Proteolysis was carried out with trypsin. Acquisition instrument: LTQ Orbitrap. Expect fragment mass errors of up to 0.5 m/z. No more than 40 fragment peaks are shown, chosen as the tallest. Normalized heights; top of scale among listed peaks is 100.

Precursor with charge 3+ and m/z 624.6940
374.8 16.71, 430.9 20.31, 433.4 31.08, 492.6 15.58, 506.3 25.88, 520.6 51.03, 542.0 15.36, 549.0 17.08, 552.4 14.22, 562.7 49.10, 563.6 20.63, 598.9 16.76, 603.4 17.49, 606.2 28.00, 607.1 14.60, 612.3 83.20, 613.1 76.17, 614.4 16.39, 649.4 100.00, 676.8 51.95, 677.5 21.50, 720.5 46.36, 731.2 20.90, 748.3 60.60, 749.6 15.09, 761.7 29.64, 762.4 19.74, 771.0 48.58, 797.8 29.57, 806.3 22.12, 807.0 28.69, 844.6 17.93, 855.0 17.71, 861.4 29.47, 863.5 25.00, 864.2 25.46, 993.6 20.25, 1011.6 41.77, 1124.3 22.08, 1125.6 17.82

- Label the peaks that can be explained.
  y7^2 374.8, y4 433.4, b9^2 506.3, b10^2 562.7, b11-H2O^2 603.4, b11^2 612.3, y6 649.4, b12^2 676.8, b13^2 720.5, y7 748.3, b14^2 771.0, b15^2 807.0, y8 861.4, b16^2 863.5, b9-H2O 993.6, b9 1011.6

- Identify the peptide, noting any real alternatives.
  LLKDLLDSLLVESTANK
Match probability: 0.99

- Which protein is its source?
  Auxin transport protein BIG (Os09g0247700, B9G2A8), residues 3963 to 3979; it is shared, with other genes numbering 1.

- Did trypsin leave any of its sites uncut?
  Count: 1. Location: after K3.